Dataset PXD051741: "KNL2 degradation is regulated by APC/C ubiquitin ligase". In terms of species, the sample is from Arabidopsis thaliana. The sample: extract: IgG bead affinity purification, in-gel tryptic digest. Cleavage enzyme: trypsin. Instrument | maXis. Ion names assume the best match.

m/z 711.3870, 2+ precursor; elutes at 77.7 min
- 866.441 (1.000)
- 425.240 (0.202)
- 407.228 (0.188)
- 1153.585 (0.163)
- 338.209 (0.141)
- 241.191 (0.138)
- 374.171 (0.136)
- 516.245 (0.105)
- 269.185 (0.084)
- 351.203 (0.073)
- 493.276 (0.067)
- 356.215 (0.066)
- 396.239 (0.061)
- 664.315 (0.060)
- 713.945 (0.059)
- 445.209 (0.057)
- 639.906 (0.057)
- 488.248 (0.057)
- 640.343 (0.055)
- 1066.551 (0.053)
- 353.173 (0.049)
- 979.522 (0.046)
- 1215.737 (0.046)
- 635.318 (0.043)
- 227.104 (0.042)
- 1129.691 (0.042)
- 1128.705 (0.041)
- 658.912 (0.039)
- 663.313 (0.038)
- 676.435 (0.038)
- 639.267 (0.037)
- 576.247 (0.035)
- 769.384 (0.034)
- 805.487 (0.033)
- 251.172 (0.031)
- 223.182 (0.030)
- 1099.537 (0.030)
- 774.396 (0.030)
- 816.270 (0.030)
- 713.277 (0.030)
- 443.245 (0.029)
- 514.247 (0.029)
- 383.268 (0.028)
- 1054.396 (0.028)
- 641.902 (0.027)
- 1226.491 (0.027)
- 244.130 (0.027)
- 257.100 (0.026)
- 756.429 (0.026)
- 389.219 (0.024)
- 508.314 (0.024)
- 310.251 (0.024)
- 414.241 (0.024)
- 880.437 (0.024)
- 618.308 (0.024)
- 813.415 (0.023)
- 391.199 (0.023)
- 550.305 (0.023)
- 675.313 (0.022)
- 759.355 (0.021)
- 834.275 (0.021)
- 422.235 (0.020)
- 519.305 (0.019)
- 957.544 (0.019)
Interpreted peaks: 351.20: y3, 422.24: y4, 493.28: y5, 640.34: y6, 769.38: y7, 866.44: y8, 979.52: y9, 1066.55: y10, 1153.59: y11, 269.19: b2, 356.22: b3, 443.25: b4, 251.17: b2-H2O, 338.21: b3-H2O, 425.24: b4-H2O, 241.19: a2, 227.10: PE internal, 374.17: PEF internal, 445.21: PEFA internal, 516.25: PEFAA internal, 663.31: PEFAAF internal
Match: (ac)-LLSSIPEFAAFGK
Probability correct: 85%
Monoisotopic mass: 1420.7602 Da; Source protein: Coatomer subunit gamma (At4g34450, Q0WW26); Location: 625-637; Protein's organism: Arabidopsis thaliana; Precursor neutral mass: 1420.759 Da; Order not shown by the fragments: L1-L2, F11-K13